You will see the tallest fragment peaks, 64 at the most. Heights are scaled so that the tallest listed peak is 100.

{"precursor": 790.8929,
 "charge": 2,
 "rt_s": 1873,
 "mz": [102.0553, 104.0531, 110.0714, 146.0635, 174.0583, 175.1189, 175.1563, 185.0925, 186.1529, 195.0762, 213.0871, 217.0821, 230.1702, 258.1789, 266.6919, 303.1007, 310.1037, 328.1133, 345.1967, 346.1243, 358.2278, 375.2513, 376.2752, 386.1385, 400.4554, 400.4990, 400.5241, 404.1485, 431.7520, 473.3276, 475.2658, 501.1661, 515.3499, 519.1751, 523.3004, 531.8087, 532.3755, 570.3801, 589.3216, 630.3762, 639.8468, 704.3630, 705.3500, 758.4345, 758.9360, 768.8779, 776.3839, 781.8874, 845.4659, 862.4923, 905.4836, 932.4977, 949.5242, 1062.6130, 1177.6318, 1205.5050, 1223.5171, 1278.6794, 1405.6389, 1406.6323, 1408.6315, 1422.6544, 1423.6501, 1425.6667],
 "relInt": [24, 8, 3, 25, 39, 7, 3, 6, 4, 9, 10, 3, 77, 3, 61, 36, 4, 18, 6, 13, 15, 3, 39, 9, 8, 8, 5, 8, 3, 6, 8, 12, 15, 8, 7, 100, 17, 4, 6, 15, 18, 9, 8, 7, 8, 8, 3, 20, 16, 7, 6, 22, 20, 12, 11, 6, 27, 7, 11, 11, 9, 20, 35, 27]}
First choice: (ac)-METDLSSQDRK(tmt)
ID confidence: 99%
Alternative assignments: n/a
Elemental formula: C61[13C]4H110N17[15N]O25S
Monoisotopic mass: 1579.7715 Da
Bond coverage: 8 of 10
Measured neutral mass: 1579.771 Da
Order not shown by the fragments: S7-D9
Peaks accounted for: Imm-E = 102.0553, Imm-M = 104.0531, a1 = 146.0635, b1 = 174.0583, TD internal = 217.0821, whole tag = 230.1702, b2 = 303.1007, ETD-H2O internal = 328.1133, ETD internal = 346.1243, y1 = 376.2752, b3-H2O = 386.1385, b3 = 404.1485, y5++ = 431.7520, y6++ = 475.2658, b4-H2O = 501.1661, y2-NH3 = 515.3499, b4 = 519.1751, y7-NH3++ = 523.3004, y7++ = 531.8087, y2 = 532.3755, y8++ = 589.3216, y3-NH3 = 630.3762, y9++ = 639.8468, y10++ = 704.3630, y4-NH3 = 758.4345, prec-H2O++ = 781.8874, y5-NH3 = 845.4659, y5 = 862.4923, y6-NH3 = 932.4977, y6 = 949.5242, y7 = 1062.6130, y8 = 1177.6318, b10 = 1205.5050, y9 = 1278.6794

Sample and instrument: Sampled organism(s): Rattus norvegicus. The peptides result from digestion with trypsin. Setup: Q Exactive, HCD.